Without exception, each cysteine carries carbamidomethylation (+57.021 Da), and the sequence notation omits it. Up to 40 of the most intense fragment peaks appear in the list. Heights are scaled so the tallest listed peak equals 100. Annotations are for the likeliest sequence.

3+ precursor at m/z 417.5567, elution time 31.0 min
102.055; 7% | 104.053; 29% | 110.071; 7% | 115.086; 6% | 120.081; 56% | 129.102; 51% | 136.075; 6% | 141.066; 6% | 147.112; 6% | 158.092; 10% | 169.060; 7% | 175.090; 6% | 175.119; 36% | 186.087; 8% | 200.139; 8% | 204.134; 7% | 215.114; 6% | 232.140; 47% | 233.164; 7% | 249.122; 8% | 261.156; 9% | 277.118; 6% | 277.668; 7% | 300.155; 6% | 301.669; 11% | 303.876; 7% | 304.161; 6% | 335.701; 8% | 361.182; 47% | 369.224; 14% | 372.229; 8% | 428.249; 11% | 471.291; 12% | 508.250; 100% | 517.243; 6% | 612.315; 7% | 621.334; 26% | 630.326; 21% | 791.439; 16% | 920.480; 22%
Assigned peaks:
y1 +R	175.119
y2 +G	232.140
y3 +E	361.182
y4 +F	508.250
y5 +L	621.334
y7 +GL	791.439
y8 +E	920.480
b5	517.243
b6 +L	630.326
y1-NH3	158.092
y2-NH3	215.114
b6-H2O	612.315
a2	175.090
internal AK	200.139
internal FE-CO	249.122
internal FE	277.118
internal EGL	300.155
internal KEGL	428.249
Imm-E	102.055
Imm-M	104.053
Imm-F	120.081
Assignment: MAKEGLLFEGR
Chance of being right: 0.99
Mods: none | Chemical formula: C55H91N15O16S | Calculated mass: 1249.6489 Da | Precursor error: -0.5 ppm | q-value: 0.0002 | From protein: Hexokinase-1 (HK1, P19367) | Location: 313-323 | Species: Homo sapiens | Residues the ladder does not order: M1-K3

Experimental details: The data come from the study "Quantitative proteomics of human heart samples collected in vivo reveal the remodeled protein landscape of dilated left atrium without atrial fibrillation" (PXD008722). The biological material was derived from Homo sapiens. Digested with trypsin. Instrument and fragmentation method: Q Exactive, HCD.